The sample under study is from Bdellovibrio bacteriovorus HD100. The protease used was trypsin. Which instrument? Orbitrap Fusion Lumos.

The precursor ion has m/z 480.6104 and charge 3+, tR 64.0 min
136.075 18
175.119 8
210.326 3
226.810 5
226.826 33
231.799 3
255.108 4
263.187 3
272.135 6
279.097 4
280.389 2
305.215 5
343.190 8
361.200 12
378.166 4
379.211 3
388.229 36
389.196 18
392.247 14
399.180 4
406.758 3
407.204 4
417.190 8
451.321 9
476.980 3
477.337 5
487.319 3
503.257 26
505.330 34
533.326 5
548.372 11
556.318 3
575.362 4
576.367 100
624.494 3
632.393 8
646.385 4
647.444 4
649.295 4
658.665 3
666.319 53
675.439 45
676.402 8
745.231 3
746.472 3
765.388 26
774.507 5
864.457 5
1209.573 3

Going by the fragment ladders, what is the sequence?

The 3+ precursor at m/z 480.6104 corresponds to a neutral mass of 1438.809 Da.

y ladder (C-terminus first), start = water + proton (19.018):
y1 175.119: +156.101 = R
y3 388.229: +213.110 = possibly G + R, or N + V
y4 503.257: +115.028 = D
y5 666.319: +163.062 = Y
y6 765.388: +99.069 = V
y7 864.457: +99.069 = V
The last y ion falls 575.36 short of MH+, which corresponds to unidentified residues

b ions read from the N-terminal end; the starting point is a proton (1.007):
b1 392.247: +391.240 = S with the terminal +304.21
b2 505.330: +113.083 = L/I
b3 576.367: +71.037 = A
b4 675.439: +99.072 = V
b5 774.507: +99.068 = V

Partial sequence: (+304.21)-SLAVVYD[gap 213.110]R. Read L as L or I.

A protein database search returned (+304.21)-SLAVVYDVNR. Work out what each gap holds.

213.110: VN, 213.111 by calculation
Its calculated mass is 1438.810 Da, and the precursor gives 1438.809.

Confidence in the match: 99%
Fragment ions:
136.075  immonium Y
175.119  y1
272.135  y2-17
279.097  int YD
305.215  tag ion
378.166  int VYD
388.229  y3
392.247  b1
477.337  a2
487.319  b2-18
503.257  y4
505.330  b2
548.372  a3
576.367  b3
647.444  a4
649.295  y5-17
666.319  y5
675.439  b4
765.388  y6
774.507  b5
864.457  y7